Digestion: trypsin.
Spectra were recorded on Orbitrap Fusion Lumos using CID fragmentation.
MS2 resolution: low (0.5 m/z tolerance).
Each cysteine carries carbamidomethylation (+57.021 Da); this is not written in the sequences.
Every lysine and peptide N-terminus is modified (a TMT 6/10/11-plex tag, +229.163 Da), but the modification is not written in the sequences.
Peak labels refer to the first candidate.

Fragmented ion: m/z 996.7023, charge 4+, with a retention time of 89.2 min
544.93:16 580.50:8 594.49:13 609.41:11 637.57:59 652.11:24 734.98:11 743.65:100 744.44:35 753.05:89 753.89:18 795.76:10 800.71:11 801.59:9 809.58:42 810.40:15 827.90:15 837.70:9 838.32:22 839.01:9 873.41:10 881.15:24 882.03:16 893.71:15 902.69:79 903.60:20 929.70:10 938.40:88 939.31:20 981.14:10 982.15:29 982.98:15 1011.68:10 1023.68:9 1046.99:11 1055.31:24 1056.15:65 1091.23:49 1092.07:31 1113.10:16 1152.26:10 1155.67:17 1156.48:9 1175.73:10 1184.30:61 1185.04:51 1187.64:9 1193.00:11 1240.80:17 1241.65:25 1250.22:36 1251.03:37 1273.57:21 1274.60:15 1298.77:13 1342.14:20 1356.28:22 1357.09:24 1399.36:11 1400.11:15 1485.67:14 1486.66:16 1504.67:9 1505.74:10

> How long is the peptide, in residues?
Number of residues: 32.

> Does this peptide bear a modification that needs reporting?
Yes, namely oxidation on M17.

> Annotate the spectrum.
y11^2	743.65
b12^2	753.05
b16^2 or y14^2	938.40
b15^2	902.69
y19^2	1184.30
y9^2	637.57
y17^2	1091.23
b13^2	809.58
b21^2	1250.22
y15^2	982.15
b18^2 or y16^2	1055.31
b10^2	652.11
y13^2	881.15
b23^2	1356.28
y9	1273.57
y18^2	1155.67
y20^2	1240.80
b8^2	544.93
b12-18	1486.66
y9 isotope	1274.60
y11	1485.67
b22^2	1298.77
b9^2	594.49
y23^2	1399.36
b3	609.41
b20^2	1193.00
y26^2	1505.74
b5	873.41
b17^2	1011.68
b12	1504.67
b9	1187.64

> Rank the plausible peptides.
{"IEHTYTGGVDSDLGEAM[Oxidation]SDCDPDGPLMCHTTK": "secure"}

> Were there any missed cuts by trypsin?
No missed sites.

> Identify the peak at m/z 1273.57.
At m/z 1273.57: y9, corresponding to the last 9 residues (GPLMCHTTK), charge 1+.

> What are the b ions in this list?
b3, b5, b8, b9, b10, b12, b13, b15, b17, b20, b21, b22 and b23.

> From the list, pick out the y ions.
y9, y11, y13, y15, y17, y18, y19, y20, y23 and y26.